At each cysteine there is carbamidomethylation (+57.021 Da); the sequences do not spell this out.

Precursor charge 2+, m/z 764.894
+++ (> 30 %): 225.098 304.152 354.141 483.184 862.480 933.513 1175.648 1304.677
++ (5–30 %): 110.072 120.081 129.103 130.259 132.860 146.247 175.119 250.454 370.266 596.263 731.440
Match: SHEEIAMATVTALR [0.99]
Theoretical neutral mass: 1527.7715 Da
Explained intensity: 73%
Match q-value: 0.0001
From protein: Fructose-bisphosphate aldolase A (ALDOA, P04075)
Position in protein: 245-258
Protein's organism: Homo sapiens
Neutral mass: 1527.773 Da
Order taken from the database: S1-H2, A8-L13
Peak identities: 110.07 (immonium H) | 175.12 (y1) | 225.10 (b2) | 354.14 (b3) | 483.18 (b4) | 596.26 (b5) | 731.44 (y7) | 862.48 (y8) | 933.51 (y9) | 1175.65 (y11) | 1304.68 (y12)

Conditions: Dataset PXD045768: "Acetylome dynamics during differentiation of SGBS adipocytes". organism=Homo sapiens. Sample details: strain: SGBS; material: differentiating adipocytes (cells); treatment: adipogenic differentiation; extract: acetyl-lysine immunoaffinity enriched peptides. The proteins underwent trypsin digestion. The instrument used was Q Exactive HF.